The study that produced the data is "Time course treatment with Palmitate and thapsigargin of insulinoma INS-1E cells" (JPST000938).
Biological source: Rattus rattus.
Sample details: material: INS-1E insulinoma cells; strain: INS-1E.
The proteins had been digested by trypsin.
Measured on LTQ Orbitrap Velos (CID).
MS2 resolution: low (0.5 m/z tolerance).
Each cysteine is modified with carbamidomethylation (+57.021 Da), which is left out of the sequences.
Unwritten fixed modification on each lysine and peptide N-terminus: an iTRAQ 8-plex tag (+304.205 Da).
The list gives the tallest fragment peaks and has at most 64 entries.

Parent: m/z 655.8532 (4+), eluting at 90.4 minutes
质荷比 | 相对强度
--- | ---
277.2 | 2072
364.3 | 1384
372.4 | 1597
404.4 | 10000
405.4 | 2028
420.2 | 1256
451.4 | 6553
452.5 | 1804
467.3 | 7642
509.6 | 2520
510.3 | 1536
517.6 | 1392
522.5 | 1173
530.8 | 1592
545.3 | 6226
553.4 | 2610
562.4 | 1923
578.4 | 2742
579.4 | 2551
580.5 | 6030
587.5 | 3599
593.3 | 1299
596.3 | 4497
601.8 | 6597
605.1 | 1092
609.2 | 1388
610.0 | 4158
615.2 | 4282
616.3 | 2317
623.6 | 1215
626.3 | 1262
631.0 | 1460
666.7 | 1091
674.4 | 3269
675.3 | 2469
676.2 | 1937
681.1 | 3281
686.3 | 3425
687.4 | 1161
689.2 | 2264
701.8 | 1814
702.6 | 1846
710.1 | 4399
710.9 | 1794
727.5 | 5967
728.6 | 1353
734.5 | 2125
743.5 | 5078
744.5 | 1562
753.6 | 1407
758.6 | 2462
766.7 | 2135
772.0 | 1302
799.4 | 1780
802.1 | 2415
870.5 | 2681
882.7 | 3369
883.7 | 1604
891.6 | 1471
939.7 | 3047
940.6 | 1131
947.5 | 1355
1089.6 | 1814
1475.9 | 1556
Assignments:
b1+ 404.4
b9++ 601.8
y1+ 451.4
y2+ 580.5
y3+ 727.5
y10++ 710.1
y7++ 587.5
b11++ 681.1
y9++ 674.4
y12++ 802.1
y11++ 766.7
b1+ iso1 405.4
y2-H2O+ 562.4
b8+ 1089.6
y1+ iso1 452.5
y6++ 530.8
y8++ 631.0
y3++ 364.3
b16++ 947.5
y3+ iso1 728.6
b13-H2O++ 772.0
Sequences that fit: {"VPSTEAEALASSLM[Dioxidation]GLFEK": 0.85}
Intensity explained: 41%; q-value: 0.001